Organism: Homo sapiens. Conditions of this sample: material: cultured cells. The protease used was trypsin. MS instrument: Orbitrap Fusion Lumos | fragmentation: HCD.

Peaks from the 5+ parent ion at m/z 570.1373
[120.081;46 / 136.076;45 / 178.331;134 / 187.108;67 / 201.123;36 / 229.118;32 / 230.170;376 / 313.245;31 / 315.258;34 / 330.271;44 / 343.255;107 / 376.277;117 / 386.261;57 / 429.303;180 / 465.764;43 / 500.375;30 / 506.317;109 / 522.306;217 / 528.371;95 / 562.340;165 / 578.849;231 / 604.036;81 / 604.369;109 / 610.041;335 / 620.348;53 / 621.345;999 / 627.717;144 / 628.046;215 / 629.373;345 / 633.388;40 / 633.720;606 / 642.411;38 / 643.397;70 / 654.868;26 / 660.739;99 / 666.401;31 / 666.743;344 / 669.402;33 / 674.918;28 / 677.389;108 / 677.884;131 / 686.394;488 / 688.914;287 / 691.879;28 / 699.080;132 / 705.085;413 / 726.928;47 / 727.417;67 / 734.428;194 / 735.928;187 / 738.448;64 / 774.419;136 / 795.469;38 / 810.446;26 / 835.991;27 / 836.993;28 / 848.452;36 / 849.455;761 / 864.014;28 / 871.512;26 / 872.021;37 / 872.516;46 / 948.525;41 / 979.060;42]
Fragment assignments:
m/z 136.076: imm. Y
m/z 201.123: int DI-CO
m/z 229.118: int DI
m/z 230.170: tag ion
m/z 315.258: a1
m/z 343.255: b1
m/z 376.277: y1
m/z 429.303: int AK(tmt)
m/z 465.764: y6^2
m/z 506.317: b2
m/z 522.306: y7^2
m/z 528.371: int VAK(tmt)
m/z 562.340: y3
m/z 578.849: y8^2
m/z 610.041: y12^3
m/z 621.345: b3
m/z 629.373: y9^2
m/z 633.720: y13^3
m/z 642.411: int AK(tmt)VN
m/z 643.397: int DVAK(tmt)
m/z 666.743: y14^3
m/z 677.389: y10-H2O^2
m/z 677.884: y10-NH3^2
m/z 686.394: y10^2
m/z 688.914: b8^2
m/z 705.085: y15^3
m/z 726.928: y11-H2O^2
m/z 727.417: y11-NH3^2
m/z 734.428: b4
m/z 735.928: y11^2
m/z 738.448: b9^2
m/z 774.419: y5
m/z 795.469: b10^2
m/z 836.993: b11-H2O^2
m/z 849.455: b5
m/z 948.525: b6
Potential peptides:
- (tmt)-LYDIDVAK(tmt)VNTLIRPDGEK(tmt) - 0.99
Mods: a TMT 6/10/11-plex tag on the N-terminus, a TMT 6/10/11-plex tag on K8 and a TMT 6/10/11-plex tag on K19; Theoretical neutral mass: 2845.6522 Da; Mass error: -0.7 ppm; Share of listed intensity explained: 82%; Taxon: Homo sapiens; Residues whose order the peaks leave open: P15-D16, G17-E18